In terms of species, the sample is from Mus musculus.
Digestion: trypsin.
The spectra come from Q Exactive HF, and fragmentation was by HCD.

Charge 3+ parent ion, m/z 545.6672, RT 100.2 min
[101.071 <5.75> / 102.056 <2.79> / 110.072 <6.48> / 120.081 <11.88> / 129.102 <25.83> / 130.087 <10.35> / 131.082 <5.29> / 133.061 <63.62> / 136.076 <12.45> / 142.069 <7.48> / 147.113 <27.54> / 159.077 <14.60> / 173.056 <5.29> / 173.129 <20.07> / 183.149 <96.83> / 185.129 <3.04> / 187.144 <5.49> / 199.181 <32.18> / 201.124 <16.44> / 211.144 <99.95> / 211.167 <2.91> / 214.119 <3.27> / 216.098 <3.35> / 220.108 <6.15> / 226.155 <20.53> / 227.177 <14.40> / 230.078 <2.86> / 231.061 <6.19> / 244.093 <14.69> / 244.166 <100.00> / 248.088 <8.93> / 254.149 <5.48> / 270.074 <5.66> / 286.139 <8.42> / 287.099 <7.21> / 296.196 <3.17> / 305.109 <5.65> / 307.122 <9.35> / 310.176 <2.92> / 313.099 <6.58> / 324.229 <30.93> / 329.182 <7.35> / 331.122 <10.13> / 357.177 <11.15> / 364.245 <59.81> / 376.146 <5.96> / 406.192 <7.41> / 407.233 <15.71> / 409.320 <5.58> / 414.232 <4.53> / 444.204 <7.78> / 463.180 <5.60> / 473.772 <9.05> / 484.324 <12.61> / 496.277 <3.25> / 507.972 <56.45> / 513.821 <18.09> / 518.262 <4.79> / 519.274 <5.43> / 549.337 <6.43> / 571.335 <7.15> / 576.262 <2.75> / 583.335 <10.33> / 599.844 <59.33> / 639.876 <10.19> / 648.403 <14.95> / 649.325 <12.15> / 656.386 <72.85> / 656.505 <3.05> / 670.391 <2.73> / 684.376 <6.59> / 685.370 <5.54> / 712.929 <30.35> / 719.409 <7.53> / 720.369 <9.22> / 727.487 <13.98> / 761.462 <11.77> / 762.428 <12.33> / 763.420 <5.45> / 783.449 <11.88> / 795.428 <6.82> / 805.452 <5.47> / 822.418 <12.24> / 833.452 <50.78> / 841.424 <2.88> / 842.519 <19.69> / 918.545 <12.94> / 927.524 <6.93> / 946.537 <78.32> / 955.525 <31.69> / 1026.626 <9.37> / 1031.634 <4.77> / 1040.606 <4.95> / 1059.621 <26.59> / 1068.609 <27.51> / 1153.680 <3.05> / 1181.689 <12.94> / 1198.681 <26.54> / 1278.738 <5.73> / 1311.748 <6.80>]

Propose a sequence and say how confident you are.
LPLIGDAIDLRTIPK, very strong, 99%

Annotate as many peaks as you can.
129.10 = y1-H2O+; 130.09 = y1-NH3+; 147.11 = y1+; 173.06 = int. GD; 183.15 = a2+; 185.13 = int. AI; 199.18 = int. LI-CO; 211.14 = b2+; 226.16 = y2-H2O+; 227.18 = int. LI; 244.09 = int. GDA; 244.17 = y2+; 286.14 = int. IGD; 324.23 = b3+; 357.18 = int. IGDA; 364.25 = y6++; 484.32 = int. LRTI; 496.28 = int. PLIGD; 507.97 = y14+++; 513.82 = y9++; 571.34 = y10++; 599.84 = y11++; 639.88 = b12++; 656.39 = y12++; 712.93 = y13++; 727.49 = y6+; 761.46 = y14++; 842.52 = y7+; 1026.63 = y9+; 1198.68 = y11+; 1278.74 = b12+
Another precursor seems to contribute: LYRTDLALILSAGDN, charge 3, m/z 545.63; its peaks: 133.06 = y1+; 248.09 = y2+; 305.11 = y3+; 376.15 = y4+; 463.18 = y5+; 576.26 = y6+; 833.45 = b7+; 946.54 = b8+; 1059.62 = b9+